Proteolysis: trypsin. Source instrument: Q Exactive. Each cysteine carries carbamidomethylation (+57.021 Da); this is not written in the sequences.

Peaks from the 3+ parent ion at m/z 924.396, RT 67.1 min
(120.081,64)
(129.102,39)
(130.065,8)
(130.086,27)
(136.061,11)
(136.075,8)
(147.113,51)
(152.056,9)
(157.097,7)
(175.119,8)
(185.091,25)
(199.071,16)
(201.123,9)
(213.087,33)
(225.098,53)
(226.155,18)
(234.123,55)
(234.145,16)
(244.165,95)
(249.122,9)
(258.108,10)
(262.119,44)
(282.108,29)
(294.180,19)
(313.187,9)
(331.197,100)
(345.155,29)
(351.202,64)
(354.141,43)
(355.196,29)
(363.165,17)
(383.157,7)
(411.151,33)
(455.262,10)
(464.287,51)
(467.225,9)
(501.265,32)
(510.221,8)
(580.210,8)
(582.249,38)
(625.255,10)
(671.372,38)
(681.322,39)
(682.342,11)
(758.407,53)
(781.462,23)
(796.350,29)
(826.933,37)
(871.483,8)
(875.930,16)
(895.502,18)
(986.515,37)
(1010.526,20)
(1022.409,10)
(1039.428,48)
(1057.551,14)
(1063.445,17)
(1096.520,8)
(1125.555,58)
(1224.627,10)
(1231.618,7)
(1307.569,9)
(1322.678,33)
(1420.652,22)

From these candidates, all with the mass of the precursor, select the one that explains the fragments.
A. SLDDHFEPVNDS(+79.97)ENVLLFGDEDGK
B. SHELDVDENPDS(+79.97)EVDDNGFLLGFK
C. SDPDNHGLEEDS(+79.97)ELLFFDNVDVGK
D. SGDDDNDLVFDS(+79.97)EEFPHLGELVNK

Answer: B
The counts of b and y ions that match are 2 for A, 16 for B, 1 for C and 2 for D.

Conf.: 0.99
What each peak is: y1 at 147.113 | y2 at 294.180 | y3 at 351.202 | y4 at 464.287 | y7 at 781.462 | y8 at 895.502 | y9 at 1010.526 | y10 at 1125.555 | y11 at 1224.627 | b2 at 225.098 | b3 at 354.141 | b4 at 467.225 | b5 at 582.249 | b6 at 681.322 | b7 at 796.350 | b9 at 1039.428 | y1-H2O at 129.102 | y1-NH3 at 130.086 | b9-NH3 at 1022.409 | immonium F at 120.081